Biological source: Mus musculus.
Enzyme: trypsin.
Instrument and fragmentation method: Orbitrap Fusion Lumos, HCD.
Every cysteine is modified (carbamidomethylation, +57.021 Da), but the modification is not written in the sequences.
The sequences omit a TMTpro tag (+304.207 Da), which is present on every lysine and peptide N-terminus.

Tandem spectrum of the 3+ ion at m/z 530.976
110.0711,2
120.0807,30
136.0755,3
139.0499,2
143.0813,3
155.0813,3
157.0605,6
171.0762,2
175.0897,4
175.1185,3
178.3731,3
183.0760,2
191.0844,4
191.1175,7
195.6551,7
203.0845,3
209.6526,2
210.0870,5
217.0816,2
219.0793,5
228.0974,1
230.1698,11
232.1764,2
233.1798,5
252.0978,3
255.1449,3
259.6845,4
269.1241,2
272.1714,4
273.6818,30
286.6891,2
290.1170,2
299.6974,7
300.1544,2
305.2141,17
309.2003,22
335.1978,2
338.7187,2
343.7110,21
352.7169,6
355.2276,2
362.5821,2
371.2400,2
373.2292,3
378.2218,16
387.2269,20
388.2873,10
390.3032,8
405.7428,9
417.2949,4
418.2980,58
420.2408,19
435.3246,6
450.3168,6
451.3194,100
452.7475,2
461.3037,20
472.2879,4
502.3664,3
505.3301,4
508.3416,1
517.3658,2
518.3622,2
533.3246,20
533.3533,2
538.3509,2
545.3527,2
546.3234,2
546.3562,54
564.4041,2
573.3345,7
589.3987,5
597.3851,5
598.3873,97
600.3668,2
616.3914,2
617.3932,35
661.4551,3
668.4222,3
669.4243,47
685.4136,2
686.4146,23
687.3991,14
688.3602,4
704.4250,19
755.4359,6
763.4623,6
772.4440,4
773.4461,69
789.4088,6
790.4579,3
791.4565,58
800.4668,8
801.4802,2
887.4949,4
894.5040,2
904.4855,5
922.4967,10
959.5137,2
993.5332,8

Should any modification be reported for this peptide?
No, nothing to report.

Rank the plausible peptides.
IQASSMAFK 0.99

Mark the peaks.
- 120.0807: immonium F
- 175.0897: internal MA-CO
- 191.0844: internal SM-CO
- 203.0845: internal MA
- 219.0793: internal SM
- 290.1170: internal SMA
- 299.6974: y2++
- 305.2141: cleaved tag
- 390.3032: a1
- 418.2980: b1
- 451.3194: y1
- 518.3622: a2
- 546.3562: b2
- 589.3987: a3
- 598.3873: y2
- 600.3668: b3-NH3
- 617.3932: b3
- 669.4243: y3
- 686.4146: b4-H2O
- 687.3991: b4-NH3
- 704.4250: b4
- 763.4623: a5
- 773.4461: b5-H2O
- 791.4565: b5
- 800.4668: y4
- 887.4949: y5
- 894.5040: a6
- 904.4855: b6-H2O
- 922.4967: b6
- 993.5332: b7
Likely also present: DIPGLTDTTVPR [z=3] - y1 175.1185, y2 272.1714, y3 371.2400, y4 472.2879, b2 533.3246, y5 573.3345, y6 688.3602, y7 789.4088, y9 959.5137